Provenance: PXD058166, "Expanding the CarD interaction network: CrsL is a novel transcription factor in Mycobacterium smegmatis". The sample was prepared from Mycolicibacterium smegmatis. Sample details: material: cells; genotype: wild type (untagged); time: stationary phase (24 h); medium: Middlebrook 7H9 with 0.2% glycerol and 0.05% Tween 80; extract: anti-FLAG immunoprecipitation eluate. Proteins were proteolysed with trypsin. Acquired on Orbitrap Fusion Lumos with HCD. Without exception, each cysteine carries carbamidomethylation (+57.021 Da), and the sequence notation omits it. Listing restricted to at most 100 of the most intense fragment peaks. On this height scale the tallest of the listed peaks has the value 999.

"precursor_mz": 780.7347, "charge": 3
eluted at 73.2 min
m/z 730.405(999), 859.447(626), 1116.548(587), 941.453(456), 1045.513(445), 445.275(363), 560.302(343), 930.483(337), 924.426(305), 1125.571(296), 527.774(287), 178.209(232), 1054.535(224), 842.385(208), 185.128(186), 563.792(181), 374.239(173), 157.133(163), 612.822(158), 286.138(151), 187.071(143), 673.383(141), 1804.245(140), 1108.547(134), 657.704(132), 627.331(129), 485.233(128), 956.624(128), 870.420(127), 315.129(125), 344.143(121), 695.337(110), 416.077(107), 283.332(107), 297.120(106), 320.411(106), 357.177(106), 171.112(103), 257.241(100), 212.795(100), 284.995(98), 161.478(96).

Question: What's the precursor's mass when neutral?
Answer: 2339.182 Da, the result of (m/z minus 1.00728) times 3.

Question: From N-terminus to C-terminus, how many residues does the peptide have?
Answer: Residues: 24.

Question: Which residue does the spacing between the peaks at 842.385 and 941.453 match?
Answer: Delta = 99.068; match: valine (V) (residue mass 99.068).

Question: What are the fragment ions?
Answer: 374.239 is y(4), 445.275 is y(5) +A, 560.302 is y(6) +D, 673.383 is y(7) +I, 730.405 is y(8) +G, 859.447 is y(9) +E, 930.483 is y(10) +A, 1045.513 is y(11) +D, 1116.548 is y(12) +A, 185.128 is b(2) +AL, 842.385 is b(8), 941.453 is b(9) +V, 1054.535 is b(10) +I, 1125.571 is b(11) +A, 695.337 is b(7)-18, 924.426 is b(9)-17, 1108.547 is b(11)-17, 157.133 is a(2), 171.112 is int AV, 187.071 is int AD, 286.138 is int AVD, 297.120 is int NEA-18, 315.129 is int NEA, 344.143 is int VDE, 357.177 is int LNE

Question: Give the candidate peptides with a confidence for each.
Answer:
  ALNEAVDEVIAVADAEGIDAGAVK | 99%